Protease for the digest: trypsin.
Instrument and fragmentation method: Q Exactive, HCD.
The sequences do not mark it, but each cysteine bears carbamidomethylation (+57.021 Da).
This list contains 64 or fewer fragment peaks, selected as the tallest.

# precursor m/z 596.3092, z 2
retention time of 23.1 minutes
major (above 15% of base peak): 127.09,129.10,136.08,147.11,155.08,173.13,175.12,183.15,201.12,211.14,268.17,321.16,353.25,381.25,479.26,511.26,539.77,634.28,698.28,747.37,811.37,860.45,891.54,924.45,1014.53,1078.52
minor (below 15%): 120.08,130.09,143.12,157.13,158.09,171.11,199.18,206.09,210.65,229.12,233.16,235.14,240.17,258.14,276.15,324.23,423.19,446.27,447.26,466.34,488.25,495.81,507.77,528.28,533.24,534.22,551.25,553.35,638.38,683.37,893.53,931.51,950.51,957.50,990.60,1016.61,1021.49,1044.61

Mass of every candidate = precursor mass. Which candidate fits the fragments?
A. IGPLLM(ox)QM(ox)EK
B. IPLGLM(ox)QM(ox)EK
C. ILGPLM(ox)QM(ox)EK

A
b and y ions matched to peaks: 14 for A, 11 for B and 9 for C.

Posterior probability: 99%
Annotated peaks: y1-H2O 129.10 | y1-NH3 130.09 | a2 143.12 | y1 147.11 | b2 171.11 | a3 240.17 | y2-H2O 258.14 | b3 268.17 | y2 276.15 | internal PLL 324.23 | a4 353.25 | b4 381.25 | y3 423.19 | y8-CH4SO 2+ 479.26 | y9-CH4SO 2+ 507.77 | y8 2+ 511.26 | y4-H2O 533.24 | y4-NH3 534.22 | y9 2+ 539.77 | y4 551.25 | y5-CH4SO 634.28 | y5 698.28 | y6-CH4SO 747.37 | y6 811.37 | y7-CH4SO 860.45 | y7 924.45 | y8-CH4SO 957.50 | y9-CH4SO 1014.53 | y8 1021.49 | y9 1078.52